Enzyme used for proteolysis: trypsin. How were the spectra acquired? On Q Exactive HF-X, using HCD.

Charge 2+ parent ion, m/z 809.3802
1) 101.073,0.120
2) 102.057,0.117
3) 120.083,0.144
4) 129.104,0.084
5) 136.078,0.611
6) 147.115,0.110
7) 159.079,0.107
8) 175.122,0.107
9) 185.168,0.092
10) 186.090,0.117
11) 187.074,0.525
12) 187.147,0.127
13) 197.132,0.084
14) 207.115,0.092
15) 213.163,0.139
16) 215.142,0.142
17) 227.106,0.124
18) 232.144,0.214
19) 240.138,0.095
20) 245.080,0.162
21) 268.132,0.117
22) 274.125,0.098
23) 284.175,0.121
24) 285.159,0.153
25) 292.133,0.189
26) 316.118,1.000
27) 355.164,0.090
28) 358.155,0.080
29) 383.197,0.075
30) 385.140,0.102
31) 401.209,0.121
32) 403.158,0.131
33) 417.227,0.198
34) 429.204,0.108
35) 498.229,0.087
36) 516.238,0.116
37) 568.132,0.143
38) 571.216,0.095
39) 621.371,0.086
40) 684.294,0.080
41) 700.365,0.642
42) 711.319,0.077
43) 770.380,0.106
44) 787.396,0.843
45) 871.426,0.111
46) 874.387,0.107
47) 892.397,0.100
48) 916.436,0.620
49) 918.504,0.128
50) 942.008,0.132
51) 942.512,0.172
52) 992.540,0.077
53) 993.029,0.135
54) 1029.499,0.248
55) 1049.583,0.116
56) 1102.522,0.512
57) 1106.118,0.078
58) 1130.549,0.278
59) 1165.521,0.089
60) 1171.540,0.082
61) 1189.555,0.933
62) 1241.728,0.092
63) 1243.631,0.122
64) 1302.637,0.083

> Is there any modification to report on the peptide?
No, none to report.

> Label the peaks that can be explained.
175.122 is y1; 232.144 is y2; 417.227 is y4; 700.365 is y6; 787.396 is y7; 916.436 is y8; 1102.522 is y9; 1189.555 is y10; 1302.637 is y11; 187.074 is b2; 316.118 is b3; 429.204 is b4; 516.238 is b5; 1171.540 is y10-18; 498.229 is b5-18; 159.079 is a2; 401.209 is a4; 186.090 is GQ internal; 245.080 is DE internal; 274.125 is SW internal; 101.073 is imm(Q); 102.057 is imm(E)

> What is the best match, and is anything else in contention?
ADEISWESPWGQGR
Probability: 0.99

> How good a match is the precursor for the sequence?
The calculated m/z equals 809.3682; accordingly, the error equals +14.8 ppm.

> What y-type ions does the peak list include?
y1, y2, y4, y6, y7, y8, y9, y10 and y11.

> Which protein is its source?
Cysteine--tRNA ligase (cysS, A0A2R7ZQV7, Carnobacterium divergens), residues 192 to 205.

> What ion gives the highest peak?
Peak m/z 316.118 -> b3: the first 3 residues (ADE), charge 1+.